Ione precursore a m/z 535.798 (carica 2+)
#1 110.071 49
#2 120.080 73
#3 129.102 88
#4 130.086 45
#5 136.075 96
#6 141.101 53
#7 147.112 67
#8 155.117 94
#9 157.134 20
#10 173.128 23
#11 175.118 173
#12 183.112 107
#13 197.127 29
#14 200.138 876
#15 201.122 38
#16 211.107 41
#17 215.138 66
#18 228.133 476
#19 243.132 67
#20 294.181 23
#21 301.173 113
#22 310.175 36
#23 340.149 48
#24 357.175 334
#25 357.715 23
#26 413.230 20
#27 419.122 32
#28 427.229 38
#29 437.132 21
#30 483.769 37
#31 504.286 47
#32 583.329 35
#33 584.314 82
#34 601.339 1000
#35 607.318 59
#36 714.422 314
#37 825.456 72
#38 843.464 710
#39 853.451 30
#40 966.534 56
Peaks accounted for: 175.118 (y1 +R) | 504.286 (y4 +SNK) | 601.339 (y5 +P) | 301.173 (y5 2+) | 714.422 (y6 +I) | 357.715 (y6 2+) | 843.464 (y7 +E) | 228.133 (b2 +NI) | 357.175 (b3 +E) | 583.329 (y5-H2O) | 584.314 (y5-NH3) | 825.456 (y7-H2O) | 413.230 (y7-H2O 2+) | 211.107 (b2-NH3) | 340.149 (b3-NH3) | 200.138 (a2) | 215.138 (internal-IE-CO) | 243.132 (internal-IE) | 427.229 (internal-PSNK)
Leading candidate: NIEIPSNKR (99%)
Mods: none | Bonds covered: 5 of 8 | Order not shown by the fragments: N1-I2, S6-K8

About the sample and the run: Digested with trypsin. Instrument and fragmentation method: Orbitrap Exploris 480, HCD.